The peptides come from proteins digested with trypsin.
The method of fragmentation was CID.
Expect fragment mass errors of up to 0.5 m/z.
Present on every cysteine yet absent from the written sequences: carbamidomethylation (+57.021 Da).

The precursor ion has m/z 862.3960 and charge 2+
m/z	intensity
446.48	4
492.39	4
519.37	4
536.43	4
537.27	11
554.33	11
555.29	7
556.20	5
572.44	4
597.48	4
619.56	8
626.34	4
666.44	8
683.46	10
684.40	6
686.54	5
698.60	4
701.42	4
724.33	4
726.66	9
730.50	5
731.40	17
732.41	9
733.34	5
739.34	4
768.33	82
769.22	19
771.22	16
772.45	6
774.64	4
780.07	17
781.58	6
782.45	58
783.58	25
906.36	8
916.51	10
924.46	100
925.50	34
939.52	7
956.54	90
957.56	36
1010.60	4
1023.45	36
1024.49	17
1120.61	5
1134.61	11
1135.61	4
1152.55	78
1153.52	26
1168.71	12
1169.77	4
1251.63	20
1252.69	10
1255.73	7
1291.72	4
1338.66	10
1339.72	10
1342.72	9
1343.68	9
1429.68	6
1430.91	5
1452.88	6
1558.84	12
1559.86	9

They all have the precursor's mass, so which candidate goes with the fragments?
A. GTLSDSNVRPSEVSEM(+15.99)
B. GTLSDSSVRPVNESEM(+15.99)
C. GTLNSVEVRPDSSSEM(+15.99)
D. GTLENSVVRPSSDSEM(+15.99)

Answer C: GTLNSVEVRPDSSSEM(+15.99). The b and y ion matches total 9 for A, 9 for B, 20 for C and 12 for D.

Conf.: 0.99
Assignments:
554.33  b6-H2O
572.44  b6
626.34  y11^2
683.46  b7-H2O
701.42  b7
768.33  y7
769.22  y7+i
780.07  b15^2
782.45  b8-H2O
906.36  y8-H2O
924.46  y8
925.50  y8+i
939.52  b9-NH3
956.54  b9
957.56  b9+i
1023.45  y9
1024.49  y9+i
1134.61  y10-H2O
1152.55  y10
1153.52  y10+i
1168.71  b11
1169.77  b11+i
1251.63  y11
1252.69  y11+i
1255.73  b12
1338.66  y12
1339.72  y12+i
1342.72  b13
1343.68  b13+i
1429.68  b14
1558.84  b15
1559.86  b15+i